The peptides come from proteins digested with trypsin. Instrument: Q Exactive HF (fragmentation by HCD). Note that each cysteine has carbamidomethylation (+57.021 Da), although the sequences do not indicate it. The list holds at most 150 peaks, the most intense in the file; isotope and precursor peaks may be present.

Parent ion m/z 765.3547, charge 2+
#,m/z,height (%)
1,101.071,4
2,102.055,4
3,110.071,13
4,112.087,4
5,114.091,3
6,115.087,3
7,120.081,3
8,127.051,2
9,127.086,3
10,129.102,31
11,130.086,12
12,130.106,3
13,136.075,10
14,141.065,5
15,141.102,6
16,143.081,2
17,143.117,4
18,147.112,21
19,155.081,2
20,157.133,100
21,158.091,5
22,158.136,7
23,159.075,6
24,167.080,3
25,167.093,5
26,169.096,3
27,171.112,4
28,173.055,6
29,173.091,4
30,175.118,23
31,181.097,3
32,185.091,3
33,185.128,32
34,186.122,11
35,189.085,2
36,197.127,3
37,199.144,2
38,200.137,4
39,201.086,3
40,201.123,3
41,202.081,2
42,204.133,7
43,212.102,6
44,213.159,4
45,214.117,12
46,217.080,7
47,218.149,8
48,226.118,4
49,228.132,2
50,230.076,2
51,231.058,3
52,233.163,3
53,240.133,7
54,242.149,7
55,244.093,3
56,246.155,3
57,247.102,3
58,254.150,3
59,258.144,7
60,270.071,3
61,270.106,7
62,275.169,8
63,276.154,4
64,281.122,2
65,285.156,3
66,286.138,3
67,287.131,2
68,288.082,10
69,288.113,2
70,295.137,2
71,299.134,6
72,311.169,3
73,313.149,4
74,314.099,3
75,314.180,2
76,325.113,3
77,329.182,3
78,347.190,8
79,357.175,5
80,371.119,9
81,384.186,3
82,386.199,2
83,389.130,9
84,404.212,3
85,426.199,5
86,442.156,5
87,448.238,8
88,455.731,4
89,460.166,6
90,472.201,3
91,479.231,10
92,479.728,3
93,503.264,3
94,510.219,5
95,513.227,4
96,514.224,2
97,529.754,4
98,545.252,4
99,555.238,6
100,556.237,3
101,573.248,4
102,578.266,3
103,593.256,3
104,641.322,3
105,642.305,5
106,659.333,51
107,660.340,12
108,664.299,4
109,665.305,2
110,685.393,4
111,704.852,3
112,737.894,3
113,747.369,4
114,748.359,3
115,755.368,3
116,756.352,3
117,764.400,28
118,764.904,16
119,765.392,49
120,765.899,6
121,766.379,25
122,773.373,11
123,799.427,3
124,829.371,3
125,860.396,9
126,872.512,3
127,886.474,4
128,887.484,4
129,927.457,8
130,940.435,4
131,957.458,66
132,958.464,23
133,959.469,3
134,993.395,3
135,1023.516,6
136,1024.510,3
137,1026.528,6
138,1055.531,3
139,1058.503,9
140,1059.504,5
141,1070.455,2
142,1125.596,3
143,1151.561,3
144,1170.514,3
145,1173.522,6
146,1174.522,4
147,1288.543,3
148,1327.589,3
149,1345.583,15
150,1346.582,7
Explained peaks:
imm. E 102.06
y1-H2O 129.10
y1-NH3 130.09
y1-H2O 13C 130.11
internal-IG-CO 143.12
y1 147.11
internal-TA-H2O 155.08
a2 157.13
a2 13C 158.14
internal-PS-H2O 167.08
internal-IG 171.11
internal-GD 173.06
internal-TA 173.09
internal-PS 185.09
b2 185.13
internal-DT-CO 189.09
internal-AE 201.09
internal-SN 202.08
internal-NP 212.10
internal-DT 217.08
internal-DD 231.06
b3 242.15
y2-H2O 258.14
y2 276.15
internal-PSN-H2O 281.12
internal-IGD 286.14
internal-NTA 287.13
internal-GDD 288.08
internal-PNT-H2O 295.14
internal-PSN 299.13
internal-PNT 313.15
y3-H2O 329.18
y3 347.19
b4 357.18
internal-PNTA 384.19
internal-GDDT 389.13
y4 448.24
b5 472.20
y9 2+ 479.23
y9 2+ 13C 479.73
internal-PNTAE 513.23
y10 2+ 529.75
y5-NH3 545.25
b6-H2O 555.24
b6-H2O 13C 556.24
b6 573.25
y11-H2O 2+ 578.27
y6-H2O 641.32
y6-NH3 642.31
y6 659.33
y6 13C 660.34
y7-H2O 755.37
precursor-H2O 2+ 756.35
y7 773.37
y8 860.40
y9-NH3 940.44
y9 957.46
y9 13C 958.46
y9 13C2 959.47
y10 1058.50
y10 13C 1059.50
y11 1173.52
y11 13C 1174.52
y13 1345.58
y13 13C 1346.58
Leading candidate: AIGDDTPSNPNTAEK [99%]
Modified residues: none
Precursor mass error: -3.7 ppm
Cleavages seen: 12 of 14
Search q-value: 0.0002
Measured neutral mass: 1528.695 Da